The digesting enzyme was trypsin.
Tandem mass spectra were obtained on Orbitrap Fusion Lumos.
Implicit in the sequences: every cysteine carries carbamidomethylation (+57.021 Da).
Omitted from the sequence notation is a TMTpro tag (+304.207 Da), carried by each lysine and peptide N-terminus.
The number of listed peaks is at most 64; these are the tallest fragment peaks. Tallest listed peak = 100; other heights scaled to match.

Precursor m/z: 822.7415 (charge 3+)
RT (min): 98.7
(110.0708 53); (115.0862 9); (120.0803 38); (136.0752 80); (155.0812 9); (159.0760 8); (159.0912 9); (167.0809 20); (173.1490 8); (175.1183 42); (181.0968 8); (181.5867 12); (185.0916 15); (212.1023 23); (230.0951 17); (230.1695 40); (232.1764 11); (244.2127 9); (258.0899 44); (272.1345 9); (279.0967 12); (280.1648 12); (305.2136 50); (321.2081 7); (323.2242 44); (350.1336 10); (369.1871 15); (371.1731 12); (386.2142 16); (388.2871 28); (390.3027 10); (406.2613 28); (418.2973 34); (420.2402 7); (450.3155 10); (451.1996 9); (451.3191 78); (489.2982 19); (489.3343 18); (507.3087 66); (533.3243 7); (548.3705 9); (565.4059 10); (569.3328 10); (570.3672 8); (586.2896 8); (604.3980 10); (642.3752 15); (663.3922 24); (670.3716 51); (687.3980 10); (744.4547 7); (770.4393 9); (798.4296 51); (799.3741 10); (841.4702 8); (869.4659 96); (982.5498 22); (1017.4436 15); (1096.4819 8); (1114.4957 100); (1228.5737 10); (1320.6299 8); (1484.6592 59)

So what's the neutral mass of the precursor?
It is 2465.203 Da, since (m/z − 1.00728) × 3 gives that value.

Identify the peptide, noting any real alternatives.
TTYQALPCLPSMYSYPNR - 99%

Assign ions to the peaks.
175.12 [y1 +R], 386.21 [y3 +PN], 799.37 [y6 +YSY], 1017.44 [y8 +SM], 1114.50 [y9 +P], 1484.66 [y12 +PCL], 406.26 [b1 +T], 507.31 [b2 +T], 670.37 [b3 +Y], 798.43 [b4 +Q], 869.47 [b5 +A], 982.55 [b6 +L], 272.13 [y2-17], 369.19 [y3-17], 1096.48 [y9-18], 489.30 [b2-18], 642.38 [a3], 770.44 [a4], 841.47 [a5], 167.08 [int PS-18], 185.09 [int PS], 212.10 [int PN], 230.10 [int PC-28], 258.09 [int PC], 371.17 [int LPC], 136.08 [immonium Y], 305.21 [cleaved tag]